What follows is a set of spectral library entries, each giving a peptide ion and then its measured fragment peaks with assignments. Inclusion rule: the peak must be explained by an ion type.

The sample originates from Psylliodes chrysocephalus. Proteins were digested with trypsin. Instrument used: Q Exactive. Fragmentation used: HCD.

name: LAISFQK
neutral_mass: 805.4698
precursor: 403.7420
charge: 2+
mz_array: [84.081,86.097,120.081,129.102,130.086,147.113,157.133,185.129,201.123,235.108,258.145,275.171,422.242,509.271,622.354]
intensity_array: [8,100,55,9,5,8,26,17,4,6,4,4,4,10,9]
assignment: ["imm(K-NH3)","imm(L/I)","imm(F)","y_1-H2O","y_1-NH3","y_1","a_2","b_2","internal-IS","internal-SF","y_2-NH3","y_2","y_3","y_4","y_5"]
Match probability: 0.99

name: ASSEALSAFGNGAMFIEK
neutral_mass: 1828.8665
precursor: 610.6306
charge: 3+
mz_array: [129.102,131.082,147.113,159.076,228.098,258.144,276.156,288.118,389.241,536.309,667.349,738.386,777.400,795.406,909.451,949.444,966.469]
intensity_array: [57,49,65,59,33,60,65,70,66,69,100,37,71,85,49,52,94]
assignment: ["y_1-H2O","a_2","y_1","b_2","b_3-H2O","y_2-H2O","y_2","internal-SEA","y_3","y_4","y_5","y_6","y_7-H2O","y_7","y_8","y_9-NH3","y_9"]
Match probability: 0.99